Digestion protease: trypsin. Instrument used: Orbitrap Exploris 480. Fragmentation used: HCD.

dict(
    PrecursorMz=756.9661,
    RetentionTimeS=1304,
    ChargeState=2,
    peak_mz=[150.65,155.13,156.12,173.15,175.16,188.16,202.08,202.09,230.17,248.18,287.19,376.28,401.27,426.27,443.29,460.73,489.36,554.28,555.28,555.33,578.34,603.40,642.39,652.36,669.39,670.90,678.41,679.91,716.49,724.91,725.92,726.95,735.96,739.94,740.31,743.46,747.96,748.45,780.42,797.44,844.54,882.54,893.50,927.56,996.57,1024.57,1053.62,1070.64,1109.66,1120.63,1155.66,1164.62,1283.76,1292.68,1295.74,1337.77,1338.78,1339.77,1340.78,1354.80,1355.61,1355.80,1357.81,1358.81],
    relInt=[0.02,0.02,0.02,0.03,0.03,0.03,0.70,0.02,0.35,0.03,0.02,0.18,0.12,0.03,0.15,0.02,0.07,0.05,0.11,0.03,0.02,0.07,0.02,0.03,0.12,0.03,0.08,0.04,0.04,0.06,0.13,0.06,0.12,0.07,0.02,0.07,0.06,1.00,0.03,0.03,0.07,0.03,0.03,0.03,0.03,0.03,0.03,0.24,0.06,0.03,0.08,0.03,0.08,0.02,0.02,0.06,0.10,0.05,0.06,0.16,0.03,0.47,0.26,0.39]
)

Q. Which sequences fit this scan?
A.
1) [TMT6plex]-GRPEQLNLK[TMT6plex], confident

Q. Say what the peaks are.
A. y1 (376.28); y2 (489.36); y3 (603.40); y4 (716.49); y5 (844.54); y7 (1070.64); b1 (287.19); b2 (443.29); b4 (669.39); b5 (797.44); b7 (1024.57); y7-NH3 (1053.62); b2-NH3 (426.27); b4-NH3 (652.36); b5-NH3 (780.42); b6-NH3 (893.50); b8-NH3 (1120.63); precursor-H2O 2+ (747.96); precursor-NH3 2+ (748.45); whole tag (230.17)

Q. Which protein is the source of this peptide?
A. DNA gyrase subunit A (gyrA, A0AAD0YRM2, Chryseobacterium indologenes), residues 338 to 346 (other genes whose proteins hold it: 1).